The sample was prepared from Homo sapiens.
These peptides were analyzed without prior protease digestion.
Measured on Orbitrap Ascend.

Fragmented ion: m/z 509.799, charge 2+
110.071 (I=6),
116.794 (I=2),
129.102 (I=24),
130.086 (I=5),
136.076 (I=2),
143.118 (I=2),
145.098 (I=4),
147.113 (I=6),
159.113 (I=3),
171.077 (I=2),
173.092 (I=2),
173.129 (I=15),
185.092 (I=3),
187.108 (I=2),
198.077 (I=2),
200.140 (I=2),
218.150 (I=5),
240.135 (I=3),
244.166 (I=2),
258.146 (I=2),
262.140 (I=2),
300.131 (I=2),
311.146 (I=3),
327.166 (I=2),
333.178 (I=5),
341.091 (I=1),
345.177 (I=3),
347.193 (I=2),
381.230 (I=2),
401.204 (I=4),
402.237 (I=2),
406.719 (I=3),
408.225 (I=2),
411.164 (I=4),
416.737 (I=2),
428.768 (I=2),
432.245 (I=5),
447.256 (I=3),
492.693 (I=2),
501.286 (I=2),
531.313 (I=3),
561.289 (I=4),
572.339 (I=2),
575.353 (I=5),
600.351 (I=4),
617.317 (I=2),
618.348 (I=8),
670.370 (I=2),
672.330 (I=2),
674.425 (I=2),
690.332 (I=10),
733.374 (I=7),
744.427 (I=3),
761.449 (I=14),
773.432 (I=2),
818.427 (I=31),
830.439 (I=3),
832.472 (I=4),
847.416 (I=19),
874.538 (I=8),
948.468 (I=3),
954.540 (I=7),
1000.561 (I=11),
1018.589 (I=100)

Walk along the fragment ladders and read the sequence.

The uncharged mass of the precursor at m/z 509.799 (2+) is 1017.583 Da.

y series (read from the C-terminus; start 19.018, water plus a proton):
y1 147.113: +128.095 = K
y(n) 447.256: +300.143 = a gap, not read here
y(n) 575.353: +128.097 = K
y(n) 674.425: +99.072 = V
y(n) 761.449: +87.024 = S
y(n) 874.538: +113.089 = L/I
Step from the final y ion to the whole peptide (MH+): 144.05 = a gap (could be G + S, in either order)

b ions, from the N-terminus, starting at a proton (1.007):
b(n) 258.146: +257.139 = a gap (could be E + K, or R + T, in either order)
b(n) 345.177: +87.031 = S
b(n) 572.339: +227.162 = a gap (could be K + V, in either order)
b(n) 744.427: +172.088 = a gap (could be A + T, in either order)
Gap from the last b ion to MH+ - H2O: 256.15 = a gap (could be K + Q, in either order)

Between the cleavages of b 744.427 and y 147.113, by the precursor mass: 128.06 = Q

These steps get as far as <144.05>LSVK<172.088>QK, leaving the gaps open. I and L are not distinguished.

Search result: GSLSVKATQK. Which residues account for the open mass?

144.05 = GS (calculated 144.053)
172.088 = AT (calculated 172.085)
The whole peptide comes to 1017.582 Da, against 1017.583 measured.

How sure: very high
Peak annotations: y1-H2O at 129.102, y1-NH3 at 130.086, y1 at 147.113, b3-H2O at 240.135, b3 at 258.146, b4-H2O at 327.166, b4 at 345.177, y7^2+ at 381.230, y8-H2O^2+ at 428.768, y4 at 447.256, parent-NH3^2+ at 501.286, b6 at 572.339, y5 at 575.353, y6 at 674.425, b8 at 744.427, y7 at 761.449, y8 at 874.538, parent at 1018.589
Probably co-isolated: ATNDSVVADK, 2+, precursor 510.25. Ions: b2 at 173.092, y2 at 262.140, y3 at 333.178, y4 at 432.245, y5 at 531.313, y6 at 618.348, y7 at 733.374, y8 at 847.416, y9 at 948.468